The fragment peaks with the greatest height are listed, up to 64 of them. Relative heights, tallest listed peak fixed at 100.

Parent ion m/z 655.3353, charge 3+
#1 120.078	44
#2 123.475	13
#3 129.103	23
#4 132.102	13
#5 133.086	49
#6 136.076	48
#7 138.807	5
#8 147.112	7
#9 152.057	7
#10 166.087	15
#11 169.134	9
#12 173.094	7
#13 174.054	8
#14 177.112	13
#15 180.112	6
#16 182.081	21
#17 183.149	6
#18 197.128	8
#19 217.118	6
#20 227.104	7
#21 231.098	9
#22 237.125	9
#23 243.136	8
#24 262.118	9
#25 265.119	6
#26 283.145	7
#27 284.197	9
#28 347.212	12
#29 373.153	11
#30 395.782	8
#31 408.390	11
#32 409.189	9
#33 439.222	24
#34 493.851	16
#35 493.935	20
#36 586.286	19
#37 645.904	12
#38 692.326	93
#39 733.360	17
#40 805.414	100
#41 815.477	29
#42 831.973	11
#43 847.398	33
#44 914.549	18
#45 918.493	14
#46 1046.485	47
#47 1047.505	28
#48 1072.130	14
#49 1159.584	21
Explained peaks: y1 147.112; y3 439.222; y4 586.286; y5 733.360; y6 847.398; y8 1046.485; y9 1159.584; b6 692.326; b7 805.414; b8 918.493; y1-H2O 129.103; b2-NH3 227.104; b3-H2O 283.145; internal-NF 262.118; internal-NFF 409.189; imm(F) 120.078; imm(Y) 136.076
Proposed peptides:
1) KDGDLYILAQNFFYEK (secure)
Modified residues: none; Intensity explained: 56%; Bond coverage: 8 of 15; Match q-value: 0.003; Taxon: Homo sapiens; Order not fixed by the main ion series: K1-Y6, A9-Q10, Y14-E15

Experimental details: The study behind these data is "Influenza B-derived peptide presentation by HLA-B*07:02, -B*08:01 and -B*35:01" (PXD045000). Sample source (organism): Homo sapiens. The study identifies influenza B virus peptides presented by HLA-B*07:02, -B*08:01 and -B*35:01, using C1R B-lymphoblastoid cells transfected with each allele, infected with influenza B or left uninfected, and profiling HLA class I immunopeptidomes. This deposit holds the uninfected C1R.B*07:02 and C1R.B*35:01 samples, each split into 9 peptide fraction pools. Conditions of this sample: strain: C1R.B*35:01; material: B-lymphoblastoid cells; genotype: transfected with HLA-B*35:01; treatment: uninfected; extract: HLA class I peptides immunopurified with W6/32 antibody; fraction: pool 9. The experiment did not involve protease digestion of the sample. Measurements were performed with Q Exactive as the instrument.